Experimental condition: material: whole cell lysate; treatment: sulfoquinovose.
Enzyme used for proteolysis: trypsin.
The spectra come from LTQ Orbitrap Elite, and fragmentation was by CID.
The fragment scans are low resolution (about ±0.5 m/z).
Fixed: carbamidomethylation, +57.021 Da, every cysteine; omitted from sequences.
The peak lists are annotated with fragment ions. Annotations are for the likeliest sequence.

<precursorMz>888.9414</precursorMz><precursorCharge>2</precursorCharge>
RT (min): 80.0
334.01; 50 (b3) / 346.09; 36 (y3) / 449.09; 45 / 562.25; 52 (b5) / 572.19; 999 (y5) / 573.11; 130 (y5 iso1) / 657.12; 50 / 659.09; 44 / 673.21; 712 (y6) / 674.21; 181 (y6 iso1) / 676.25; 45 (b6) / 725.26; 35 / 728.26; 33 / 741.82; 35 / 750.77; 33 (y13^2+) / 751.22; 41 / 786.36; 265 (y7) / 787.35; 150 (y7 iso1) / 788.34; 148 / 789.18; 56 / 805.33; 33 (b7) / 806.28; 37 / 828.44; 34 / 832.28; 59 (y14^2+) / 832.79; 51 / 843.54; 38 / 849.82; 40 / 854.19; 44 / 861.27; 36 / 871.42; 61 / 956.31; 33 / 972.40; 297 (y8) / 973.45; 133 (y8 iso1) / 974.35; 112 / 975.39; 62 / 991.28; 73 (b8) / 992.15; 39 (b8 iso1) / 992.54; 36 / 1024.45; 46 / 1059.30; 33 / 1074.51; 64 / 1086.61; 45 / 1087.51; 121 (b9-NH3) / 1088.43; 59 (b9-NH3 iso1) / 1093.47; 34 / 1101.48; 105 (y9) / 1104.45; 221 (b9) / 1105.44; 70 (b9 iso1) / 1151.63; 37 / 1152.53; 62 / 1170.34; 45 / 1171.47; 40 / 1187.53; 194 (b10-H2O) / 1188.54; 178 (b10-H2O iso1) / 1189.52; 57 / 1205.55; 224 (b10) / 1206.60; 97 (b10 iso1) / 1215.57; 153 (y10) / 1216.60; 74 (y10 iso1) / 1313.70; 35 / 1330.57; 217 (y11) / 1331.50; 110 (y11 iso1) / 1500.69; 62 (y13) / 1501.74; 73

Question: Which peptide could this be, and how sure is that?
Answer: LYGIDNEWLTPEQAK
Est. probability: 99%

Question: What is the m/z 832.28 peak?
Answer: Ion y14^2+ is the peak at m/z 832.28: the last 14 residues (YGIDNEWLTPEQAK), charge 2+.

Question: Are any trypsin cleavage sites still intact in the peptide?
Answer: No missed cleavages.

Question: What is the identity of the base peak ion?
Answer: m/z 572.19 is y5: the last 5 residues (PEQAK), charge 1+.